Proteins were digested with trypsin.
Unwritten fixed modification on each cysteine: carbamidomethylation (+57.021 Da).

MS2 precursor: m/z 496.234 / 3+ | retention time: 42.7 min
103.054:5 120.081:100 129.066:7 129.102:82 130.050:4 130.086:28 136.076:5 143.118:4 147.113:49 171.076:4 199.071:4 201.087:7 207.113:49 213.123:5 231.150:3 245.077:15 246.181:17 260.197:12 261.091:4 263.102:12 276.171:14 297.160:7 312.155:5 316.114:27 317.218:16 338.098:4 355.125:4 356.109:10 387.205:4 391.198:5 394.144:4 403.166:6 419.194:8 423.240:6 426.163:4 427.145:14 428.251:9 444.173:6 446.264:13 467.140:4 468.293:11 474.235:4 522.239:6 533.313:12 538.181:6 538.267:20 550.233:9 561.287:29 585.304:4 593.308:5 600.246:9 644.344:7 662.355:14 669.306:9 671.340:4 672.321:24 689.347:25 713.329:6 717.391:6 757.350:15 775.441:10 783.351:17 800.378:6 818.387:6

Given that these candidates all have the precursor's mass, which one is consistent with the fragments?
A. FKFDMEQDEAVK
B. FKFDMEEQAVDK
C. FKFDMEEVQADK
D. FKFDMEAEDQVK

A
Matched b and y ion counts: 11 for A, 7 for B, 7 for C and 8 for D.

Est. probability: 99%
Annotation:
147.113: y1
246.181: y2
317.218: y3
446.264: y4
561.287: y5
689.347: y6
818.387: y7
276.171: b2
423.240: b3
538.267: b4
669.306: b5
129.102: y1-H2O
130.086: y1-NH3
428.251: y4-H2O
671.340: y6-H2O
672.321: y6-NH3
800.378: y7-H2O
201.087: internal EA
245.077: internal DE
261.091: internal ME
263.102: internal FD
316.114: internal DEA
391.198: internal KFD
394.144: internal FDM
444.173: internal QDEA
522.239: internal KFDM
120.081: Imm-F